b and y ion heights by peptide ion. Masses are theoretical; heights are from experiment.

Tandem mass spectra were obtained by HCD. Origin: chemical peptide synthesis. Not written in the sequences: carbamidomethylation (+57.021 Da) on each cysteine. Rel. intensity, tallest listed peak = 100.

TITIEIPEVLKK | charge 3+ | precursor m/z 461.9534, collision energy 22
[585.361,100] [y10^2]; [215.139,29] [b2]; [713.456,17] [y6];
[955.582,12] [y8]; [357.231,10] [y6^2]; [534.837,7] [y9^2];
[478.295,6] [y8^2]; [826.540,4] [y7]; [558.313,3] [b5];
[641.903,3] [y11^2]; [316.187,2] [b3]; [413.773,2] [y7^2];
[429.271,1] [b4]; [487.360,1] [y4]; [616.403,1] [y5]

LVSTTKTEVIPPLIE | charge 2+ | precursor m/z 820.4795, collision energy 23
[568.334,100] [y5]; [1072.625,63] [b10]; [690.411,9] [b13^2];
[261.145,8] [y2]; [746.953,6] [b14^2]; [860.472,6] [b8];
[585.342,5] [b11^2]; [633.869,5] [b12^2]; [959.541,5] [b9];
[471.281,4] [y4]; [681.418,4] [y6]; [1379.814,4] [b13];
[213.160,3] [b2]; [1169.678,2] [b11]; [1427.799,1] [y13]

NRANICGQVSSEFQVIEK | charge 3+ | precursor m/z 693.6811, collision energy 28
[1066.542,100] [y9]; [914.426,82] [b8]; [569.315,62] [b5];
[979.509,42] [y8]; [729.346,37] [b6]; [763.435,37] [y6];
[457.717,27] [b8^2]; [507.251,27] [b9^2]; [1165.610,23] [y10];
[1013.495,22] [b9]; [892.477,20] [y7]; [389.239,19] [y3];
[456.231,19] [b4]; [786.368,18] [b7]; [488.308,14] [y4];
[147.113,13] [y1]; [365.177,13] [b6^2]; [616.366,12] [y5];
[550.767,11] [b10^2]; [393.687,9] [b7^2]; [285.161,8] [b5^2];
[271.151,6] [b2]; [982.997,6] [y17^2]; [796.368,5] [b14^2];
[902.444,3] [b16^2]; [1100.527,3] [b10]; [342.188,2] [b3];
[732.338,2] [b13^2]; [1350.690,2] [y12]

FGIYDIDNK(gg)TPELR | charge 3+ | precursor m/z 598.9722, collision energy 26
[514.298,100] [y4]; [739.368,73] [y11^2]; [615.346,47] [y5];
[824.420,43] [y13^2]; [205.097,23] [b2]; [795.910,23] [y12^2];
[657.836,22] [y10^2]; [318.181,18] [b3]; [600.323,16] [y9^2];
[288.203,13] [y2]; [1086.554,11] [y8]; [257.653,10] [y4^2];
[486.267,10] [y7^2]; [596.271,10] [b5]; [543.781,9] [y8^2];
[429.246,7] [y6^2]; [857.484,7] [y6]; [971.527,7] [y7];
[175.119,6] [y1]; [481.245,4] [b4]; [590.785,4] [b9^2];
[641.309,4] [b10^2]; [709.356,4] [b6]; [308.177,3] [y5^2];
[417.246,2] [y3]; [938.425,2] [b8]; [1199.638,2] [y9];
[1281.611,2] [b10]; [1314.665,2] [y10]

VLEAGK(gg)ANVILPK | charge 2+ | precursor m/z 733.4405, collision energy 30
[244.166,100] [y2]; [213.160,43] [b2]; [1053.641,30] [y9];
[1124.679,29] [y10]; [357.250,26] [y3]; [754.482,25] [y7];
[342.202,19] [b3]; [1253.721,19] [y11]; [562.843,12] [y10^2];
[627.364,12] [y11^2]; [1222.715,11] [b11]; [683.445,10] [y6];
[1109.631,10] [b10]; [147.113,9] [y1]; [470.334,9] [y4];
[683.906,9] [y12^2]; [897.479,9] [b8]; [712.399,7] [b6];
[413.239,5] [b4]; [527.324,4] [y9^2]; [569.402,4] [y5];
[783.436,4] [b7]; [498.814,3] [y8^2]; [470.261,2] [b5]

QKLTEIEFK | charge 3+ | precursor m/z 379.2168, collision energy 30
[294.181,100] [y2]; [147.113,51] [y1]; [423.224,39] [y3];
[536.308,38] [y4]; [665.350,15] [y5]; [766.398,14] [y6];
[879.482,8] [y7]; [268.658,7] [y4^2]; [600.335,7] [b5];
[370.245,6] [b3]; [257.161,4] [b2]; [471.293,3] [b4]

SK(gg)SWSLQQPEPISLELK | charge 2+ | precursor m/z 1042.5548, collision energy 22
[1025.588,100] [y9]; [1059.522,59] [b8]; [1153.646,25] [y10];
[799.492,24] [y7]; [931.463,24] [b7]; [1281.705,21] [y11];
[803.405,19] [b6]; [1481.821,18] [y13]; [330.177,14] [b2];
[1285.617,14] [b10]; [589.356,11] [y5]; [1394.789,11] [y12];
[603.289,10] [b4]; [389.239,9] [y3]; [969.502,9] [b16^2];
[1754.932,9] [y15]; [260.197,8] [y2]; [690.321,8] [b5];
[417.209,7] [b3]; [1495.754,7] [b12]; [877.970,6] [y15^2];
[1695.870,6] [b14]; [502.324,5] [y4]; [1667.900,5] [y14];
[912.960,4] [b15^2]; [147.113,3] [y1]; [1582.786,3] [b13]

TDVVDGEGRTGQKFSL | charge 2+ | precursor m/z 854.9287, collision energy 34
[217.082,100] [b2]; [316.150,86] [b3]; [1294.639,59] [y12];
[1179.612,48] [y11]; [929.432,36] [b9]; [1393.707,25] [y13];
[745.865,21] [b14^2]; [993.548,19] [y9]; [1215.560,13] [b12];
[219.134,11] [y2]; [494.297,10] [y4]; [590.309,9] [y11^2];
[1343.655,8] [b13]; [415.219,6] [b4]; [697.357,6] [y13^2];
[530.246,5] [b5]; [647.823,5] [y12^2]; [789.381,5] [b15^2];
[1030.480,5] [b10]; [1122.590,5] [y10]; [746.891,4] [y14^2];
[1087.501,4] [b11]; [936.526,3] [y8]; [1492.775,3] [y14];
[132.102,2] [y1]; [366.202,2] [y3]; [672.331,2] [b13^2];
[804.405,2] [y15^2]